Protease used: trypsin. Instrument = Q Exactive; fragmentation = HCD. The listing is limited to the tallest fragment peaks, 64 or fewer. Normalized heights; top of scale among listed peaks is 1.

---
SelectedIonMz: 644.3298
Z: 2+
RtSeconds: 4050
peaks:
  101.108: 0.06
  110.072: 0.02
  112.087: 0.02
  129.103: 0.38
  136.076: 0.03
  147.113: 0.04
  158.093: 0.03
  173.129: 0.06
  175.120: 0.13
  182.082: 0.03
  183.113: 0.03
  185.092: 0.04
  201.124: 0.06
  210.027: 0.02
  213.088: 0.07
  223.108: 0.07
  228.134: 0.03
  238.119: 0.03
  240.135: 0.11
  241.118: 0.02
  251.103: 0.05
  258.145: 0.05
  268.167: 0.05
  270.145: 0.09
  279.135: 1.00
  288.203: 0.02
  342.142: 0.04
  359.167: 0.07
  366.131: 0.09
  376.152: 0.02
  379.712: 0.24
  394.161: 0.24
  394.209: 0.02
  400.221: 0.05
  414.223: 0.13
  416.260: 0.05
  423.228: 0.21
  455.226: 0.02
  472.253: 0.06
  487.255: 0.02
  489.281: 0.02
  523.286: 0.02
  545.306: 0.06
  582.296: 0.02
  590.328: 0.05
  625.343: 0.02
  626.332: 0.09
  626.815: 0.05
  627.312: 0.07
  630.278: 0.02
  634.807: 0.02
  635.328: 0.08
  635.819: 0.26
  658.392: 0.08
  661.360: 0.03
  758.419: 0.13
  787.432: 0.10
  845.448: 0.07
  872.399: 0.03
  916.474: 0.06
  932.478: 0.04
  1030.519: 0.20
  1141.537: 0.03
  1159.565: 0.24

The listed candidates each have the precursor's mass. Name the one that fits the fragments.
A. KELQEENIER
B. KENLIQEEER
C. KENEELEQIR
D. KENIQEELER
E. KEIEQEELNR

Candidate C. b and y ions matched to peaks: 4 for A, 5 for B, 12 for C, 5 for D and 4 for E.

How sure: good, 90%
Identified fragments: [(635.82, "precursor-NH3++"), (1159.57, "y9+"), (1030.52, "y8+"), (175.12, "y1+"), (240.14, "b2-H2O+"), (787.43, "y6+"), (658.39, "y5+"), (635.33, "precursor-H2O++"), (916.47, "y7+"), (101.11, "a1+"), (545.31, "y4+"), (258.15, "b2+"), (416.26, "y3+"), (872.40, "b7+"), (158.09, "y1-NH3+"), (241.12, "b2-NH3+"), (630.28, "b5+"), (288.20, "y2+"), (112.09, "immonium R-NH3")]